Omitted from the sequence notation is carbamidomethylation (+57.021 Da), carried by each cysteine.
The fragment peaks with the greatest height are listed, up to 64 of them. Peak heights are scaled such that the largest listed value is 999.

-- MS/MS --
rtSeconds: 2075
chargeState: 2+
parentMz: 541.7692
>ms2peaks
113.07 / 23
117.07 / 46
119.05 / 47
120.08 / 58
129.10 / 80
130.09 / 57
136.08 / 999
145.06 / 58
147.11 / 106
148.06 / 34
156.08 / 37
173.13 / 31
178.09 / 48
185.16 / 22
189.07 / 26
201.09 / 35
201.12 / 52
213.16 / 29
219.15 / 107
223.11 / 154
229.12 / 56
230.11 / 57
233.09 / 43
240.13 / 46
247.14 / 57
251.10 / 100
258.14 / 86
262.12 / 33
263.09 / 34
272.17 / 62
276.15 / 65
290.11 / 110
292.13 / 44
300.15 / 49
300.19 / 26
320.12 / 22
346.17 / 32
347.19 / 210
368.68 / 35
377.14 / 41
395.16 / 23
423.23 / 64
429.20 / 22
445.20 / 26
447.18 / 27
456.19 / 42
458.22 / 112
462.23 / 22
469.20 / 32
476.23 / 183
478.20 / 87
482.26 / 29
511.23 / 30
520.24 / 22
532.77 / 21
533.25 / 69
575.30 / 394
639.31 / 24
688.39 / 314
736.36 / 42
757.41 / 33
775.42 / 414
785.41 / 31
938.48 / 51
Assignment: GSYSLVEAQ[+0.9840]K
Certainty: 99%
Mods: deamidation on Q9
Chemical formula: C47H75N11O18
Calculated monoisotopic mass: 1081.5292 Da
Share of listed intensity explained: 75%
Cleavages seen: 8 of 9
Order not fixed by the main ion series: G1-S2
Interpreted peaks:
136.08  imm(Y)
775.42  y7
575.30  y5
688.39  y6
347.19  y3
476.23  y4
223.11  int(SY-CO)
458.22  y4-H2O
290.11  b3-H2O
147.11  y1
251.10  int(SY)
258.14  y2-H2O
129.10  y1-H2O
276.15  y2
145.06  b2
130.09  y1-NH3
229.12  int(VE)
201.12  int(SL)
938.48  y8
300.15  int(VEA)
117.07  a2
233.09  int(SY-H2O)
377.14  b4-H2O
201.09  int(EA)
757.41  y7-H2O
173.13  int(SL-CO)
213.16  int(LV)
300.19  int(SLV)
395.16  b4
429.20  int(VEAQ[+0.9840])
185.16  int(LV-CO)
532.77  precursor-H2O^2+

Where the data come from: Species: Homo sapiens. The proteins were cleaved with trypsin. MS2 fragmentation method: HCD.